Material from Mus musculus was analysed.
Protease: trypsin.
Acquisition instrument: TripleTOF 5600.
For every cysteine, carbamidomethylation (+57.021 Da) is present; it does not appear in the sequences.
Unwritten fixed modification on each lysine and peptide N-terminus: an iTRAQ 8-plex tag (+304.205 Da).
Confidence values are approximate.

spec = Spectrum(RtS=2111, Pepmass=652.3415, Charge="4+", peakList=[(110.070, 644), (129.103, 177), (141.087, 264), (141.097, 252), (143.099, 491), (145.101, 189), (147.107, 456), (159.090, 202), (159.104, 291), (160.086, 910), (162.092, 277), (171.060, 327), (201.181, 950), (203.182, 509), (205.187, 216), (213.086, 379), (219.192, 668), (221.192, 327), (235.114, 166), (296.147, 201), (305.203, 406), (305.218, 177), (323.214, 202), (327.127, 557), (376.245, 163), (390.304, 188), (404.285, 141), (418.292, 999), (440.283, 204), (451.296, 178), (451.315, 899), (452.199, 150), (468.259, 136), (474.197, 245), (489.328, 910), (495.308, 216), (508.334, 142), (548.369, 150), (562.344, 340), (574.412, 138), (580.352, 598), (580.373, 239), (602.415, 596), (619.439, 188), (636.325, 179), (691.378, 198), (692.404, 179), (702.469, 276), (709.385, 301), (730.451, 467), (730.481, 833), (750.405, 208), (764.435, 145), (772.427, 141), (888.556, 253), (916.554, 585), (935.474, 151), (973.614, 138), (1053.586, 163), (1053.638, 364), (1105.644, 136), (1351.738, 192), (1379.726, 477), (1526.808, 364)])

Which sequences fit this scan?
* LALQWHPDNFQNEEEK	0.99

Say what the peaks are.
110.070  imm(H)
159.090  imm(W)
327.127  int. PDN
390.304  a1
418.292  b1
451.315  y1
452.199  int. QWH
474.197  int. PDNF
489.328  b2
562.344  y2-H2O
574.412  a3
580.352  y2
602.415  b3
691.378  y3-H2O
709.385  y3
730.481  b4
888.556  a5
916.554  b5
935.474  y5-NH3
1351.738  a9
1379.726  b9
1526.808  b10

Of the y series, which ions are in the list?
y1, y2 and y3.

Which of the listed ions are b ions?
b1, b2, b3, b4, b5, b9 and b10.